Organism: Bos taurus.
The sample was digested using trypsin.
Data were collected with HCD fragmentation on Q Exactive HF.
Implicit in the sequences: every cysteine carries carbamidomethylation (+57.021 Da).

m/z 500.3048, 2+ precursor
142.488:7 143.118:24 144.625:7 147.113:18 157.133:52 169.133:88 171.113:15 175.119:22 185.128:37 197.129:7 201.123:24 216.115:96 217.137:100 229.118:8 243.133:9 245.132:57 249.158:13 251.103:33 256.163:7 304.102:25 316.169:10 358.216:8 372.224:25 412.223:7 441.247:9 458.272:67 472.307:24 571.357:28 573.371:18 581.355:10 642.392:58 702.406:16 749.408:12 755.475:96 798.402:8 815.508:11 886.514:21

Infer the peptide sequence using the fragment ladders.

In neutral form, the 2+ precursor at m/z 500.3048 has a mass of 998.595 Da.

y series, reading in from the C-terminus, initial value water plus a proton (19.018):
y1 175.119: +156.101 = R
y(n) 458.272: +283.153 = an unresolved gap
y(n) 571.357: +113.085 = L/I
y(n) 642.392: +71.035 = A
y(n) 755.475: +113.083 = L/I
y(n) 886.514: +131.039 = M
From the last y ion up to MH+: 113.09 = L/I

b series (read from the N-terminus; start 1.007, a proton):
b2 245.132: +244.125 = a gap (could be F + P, or L/I + M, in either order)
b3 358.216: +113.084 = L/I

Partial sequence: LMLAL<283.153>R. L stands for leucine or isoleucine, which have the same mass.

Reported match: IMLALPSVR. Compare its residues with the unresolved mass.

The gap of 283.153 is PSV, calculated 283.153.
The whole peptide comes to 998.595 Da, against 998.595 measured.

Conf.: near certain
Ion assignments: {"217.137": "a2+", "755.475": "y7+", "458.272": "y4+", "642.392": "y6+", "245.132": "b2+", "157.133": "int(LA-CO)", "185.128": "int(LA)", "571.357": "y5+", "175.119": "y1+", "886.514": "y8+", "316.169": "int(MLA)", "441.247": "y4-NH3+", "358.216": "b3+"}